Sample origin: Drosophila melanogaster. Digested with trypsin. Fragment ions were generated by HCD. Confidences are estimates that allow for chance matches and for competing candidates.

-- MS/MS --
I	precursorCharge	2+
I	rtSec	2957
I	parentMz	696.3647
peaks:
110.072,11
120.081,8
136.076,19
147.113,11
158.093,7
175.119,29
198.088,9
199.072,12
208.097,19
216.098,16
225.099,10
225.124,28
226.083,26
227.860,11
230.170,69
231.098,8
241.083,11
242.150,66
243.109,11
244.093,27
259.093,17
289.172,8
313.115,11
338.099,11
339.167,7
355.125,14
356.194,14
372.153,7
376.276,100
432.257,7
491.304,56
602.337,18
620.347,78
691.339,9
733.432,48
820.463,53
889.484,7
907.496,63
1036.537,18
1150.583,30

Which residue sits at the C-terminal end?
Lysine (K)

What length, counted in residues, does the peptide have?
A total of 10 residues.

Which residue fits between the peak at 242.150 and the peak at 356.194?
The peaks are 114.044 apart, matching asparagine (N) with residue mass 114.043.

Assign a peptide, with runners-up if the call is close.
LQNESSLEDK[+229.1629] (near certain)

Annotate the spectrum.
376.276: y1 | 620.347: y3 | 230.170: intact tag | 242.150: b2 | 907.496: y6 | 491.304: y2 | 820.463: y5 | 733.432: y4 | 1150.583: y8 | 225.124: b2-NH3 | 244.093: internal NE | 226.083: internal NE-H2O | 1036.537: y7 | 602.337: y3-H2O | 216.098: internal NE-CO | 356.194: b3 | 243.109: internal QN | 339.167: b3-NH3 | 889.484: y6-H2O | 372.153: internal QNE

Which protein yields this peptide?
FI16717p1 (CG4957-RA, H0RNF4), residues 167 to 176 (shared; other genes: 2).

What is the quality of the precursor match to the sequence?
The expected m/z is 696.3644, making the error +0.4 ppm.

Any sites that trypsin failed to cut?
No.

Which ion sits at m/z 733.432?
Assignment for m/z 733.432: y4, i.e. the last 4 residues (LEDK), charge 1+.